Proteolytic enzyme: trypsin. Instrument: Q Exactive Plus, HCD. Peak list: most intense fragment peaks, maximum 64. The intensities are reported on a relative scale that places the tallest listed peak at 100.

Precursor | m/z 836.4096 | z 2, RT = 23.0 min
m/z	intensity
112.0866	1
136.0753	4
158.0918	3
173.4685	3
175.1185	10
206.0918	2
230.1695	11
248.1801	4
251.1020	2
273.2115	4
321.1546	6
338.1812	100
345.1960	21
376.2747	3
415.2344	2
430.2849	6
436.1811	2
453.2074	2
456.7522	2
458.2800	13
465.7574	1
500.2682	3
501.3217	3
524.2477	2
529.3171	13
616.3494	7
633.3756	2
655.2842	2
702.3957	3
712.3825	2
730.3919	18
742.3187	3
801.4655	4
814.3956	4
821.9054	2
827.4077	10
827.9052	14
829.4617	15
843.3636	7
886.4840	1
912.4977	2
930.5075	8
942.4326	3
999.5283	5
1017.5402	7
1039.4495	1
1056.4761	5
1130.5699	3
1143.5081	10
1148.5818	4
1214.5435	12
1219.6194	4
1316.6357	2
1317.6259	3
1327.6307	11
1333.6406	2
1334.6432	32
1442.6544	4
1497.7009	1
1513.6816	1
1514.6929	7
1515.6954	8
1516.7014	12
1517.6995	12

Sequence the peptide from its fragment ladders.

Precursor: m/z 836.4096; charge: 2+; neutral mass: 1670.805 Da.

In the y series, reading runs from the C-terminus and begins at water plus a proton (19.018):
y1 175.1185: +156.1007 = R
y2 338.1812: +163.0627 = Y
y3 453.2074: +115.0262 = D
y4 524.2477: +71.0403 = A
y5 655.2842: +131.0365 = M
y6 742.3187: +87.0345 = S
y7 843.3636: +101.0449 = T
y8 942.4326: +99.0690 = V
y9 1056.4761: +114.0435 = N
y10 1143.5081: +87.0320 = S
y11 1214.5435: +71.0354 = A
y12 1327.6307: +113.0872 = L/I
Spacing between the final y ion and MH+: 344.18 = D with the terminal +229.16

b ladder, read from the N-terminal end, beginning with a proton (1.007):
b1 345.1960: +344.1887 = D with the terminal +229.16
b2 458.2800: +113.0840 = L/I
b3 529.3171: +71.0371 = A
b4 616.3494: +87.0323 = S
b5 730.3919: +114.0425 = N
b6 829.4617: +99.0698 = V
b7 930.5075: +101.0458 = T
b8 1017.5402: +87.0327 = S
b9 1148.5818: +131.0416 = M
b10 1219.6194: +71.0376 = A
b11 1334.6432: +115.0238 = D
b12 1497.7009: +163.0577 = Y
Going from the last b ion to the whole peptide (MH+ minus water): 156.10 = R

Answer: the peptide is (tmt)-DLASNVTSMADYR, with calculated mass 1670.814 Da. The mass differences alone cannot distinguish L from I.

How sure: 99%
Peak assignments:
  112.0866 imm(R-NH3)
  136.0753 imm(Y)
  158.0918 y1-NH3
  175.1185 y1
  230.1695 tag ion
  321.1546 y2-NH3
  338.1812 y2
  345.1960 b1
  430.2849 a2
  436.1811 y3-NH3
  453.2074 y3
  458.2800 b2
  501.3217 a3
  524.2477 y4
  529.3171 b3
  616.3494 b4
  655.2842 y5
  702.3957 a5
  712.3825 b5-H2O
  730.3919 b5
  742.3187 y6
  801.4655 a6
  827.4077 parent-H2O(2+)
  827.9052 parent-NH3(2+)
  829.4617 b6
  843.3636 y7
  912.4977 b7-H2O
  930.5075 b7
  942.4326 y8
  999.5283 b8-H2O
  1017.5402 b8
  1039.4495 y9-NH3
  1056.4761 y9
  1130.5699 b9-H2O
  1143.5081 y10
  1148.5818 b9
  1214.5435 y11
  1219.6194 b10
  1316.6357 b11-H2O
  1317.6259 b11-NH3
  1327.6307 y12
  1334.6432 b11
  1497.7009 b12